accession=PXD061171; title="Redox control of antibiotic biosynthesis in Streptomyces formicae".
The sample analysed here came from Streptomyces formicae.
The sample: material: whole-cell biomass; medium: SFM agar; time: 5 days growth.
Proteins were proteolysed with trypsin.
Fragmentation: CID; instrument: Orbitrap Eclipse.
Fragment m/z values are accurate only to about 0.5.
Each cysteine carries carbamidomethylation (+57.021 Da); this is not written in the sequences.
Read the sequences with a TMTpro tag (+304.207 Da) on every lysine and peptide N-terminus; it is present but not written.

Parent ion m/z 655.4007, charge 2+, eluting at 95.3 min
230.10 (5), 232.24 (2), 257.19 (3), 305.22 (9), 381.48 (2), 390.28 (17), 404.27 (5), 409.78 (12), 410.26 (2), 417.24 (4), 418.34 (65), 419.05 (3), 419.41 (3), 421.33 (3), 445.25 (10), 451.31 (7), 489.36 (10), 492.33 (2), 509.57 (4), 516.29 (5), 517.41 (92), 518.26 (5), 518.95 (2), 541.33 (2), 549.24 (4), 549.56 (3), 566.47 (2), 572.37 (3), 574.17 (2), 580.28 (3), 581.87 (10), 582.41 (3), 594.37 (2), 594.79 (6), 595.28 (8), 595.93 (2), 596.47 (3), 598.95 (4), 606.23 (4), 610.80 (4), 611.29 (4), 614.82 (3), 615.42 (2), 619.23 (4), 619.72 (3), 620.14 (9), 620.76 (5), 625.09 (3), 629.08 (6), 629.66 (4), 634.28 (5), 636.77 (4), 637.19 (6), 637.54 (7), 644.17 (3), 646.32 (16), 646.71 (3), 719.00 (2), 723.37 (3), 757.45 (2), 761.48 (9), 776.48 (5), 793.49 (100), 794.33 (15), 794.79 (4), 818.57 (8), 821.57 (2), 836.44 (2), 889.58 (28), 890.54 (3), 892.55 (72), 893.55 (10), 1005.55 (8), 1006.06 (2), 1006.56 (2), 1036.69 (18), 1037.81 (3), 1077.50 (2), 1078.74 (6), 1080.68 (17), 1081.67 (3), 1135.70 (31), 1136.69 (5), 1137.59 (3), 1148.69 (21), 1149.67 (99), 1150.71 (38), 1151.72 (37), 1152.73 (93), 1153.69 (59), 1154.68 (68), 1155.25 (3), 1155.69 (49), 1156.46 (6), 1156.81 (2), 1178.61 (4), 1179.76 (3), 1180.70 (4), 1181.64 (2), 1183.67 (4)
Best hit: LVPFGAFVR (confident, 99%)
PTMs: only the fixed ones
Molecular formula: C58[13C]7H101N13[15N]2O13
Theoretical neutral mass: 1308.7879 Da
Error: -0.8 ppm
Matched intensity: 41%
Cleavages seen: 7 of 8
Order not shown by the fragments: P3-F4
Interpreted peaks: 793.49 [y7]; 517.41 [b2]; 892.55 [y8]; 418.34 [b1]; 1135.70 [b8]; 889.58 [b6]; 1036.69 [b7]; 390.28 [a1]; 646.32 [prec-H2O 2+]; 794.33 [y7 iso1]; 893.55 [y8 iso1]; 489.36 [a2]; 761.48 [b4]; 818.57 [b5]; 518.26 [b2 iso1]; 776.48 [y7-NH3]; 404.27 [y3-NH3]; 1136.69 [b8 iso1]; 890.54 [b6 iso1]; 257.19 [y2-NH3]; 1037.81 [b7 iso1]; 421.33 [y3]; 492.33 [y4]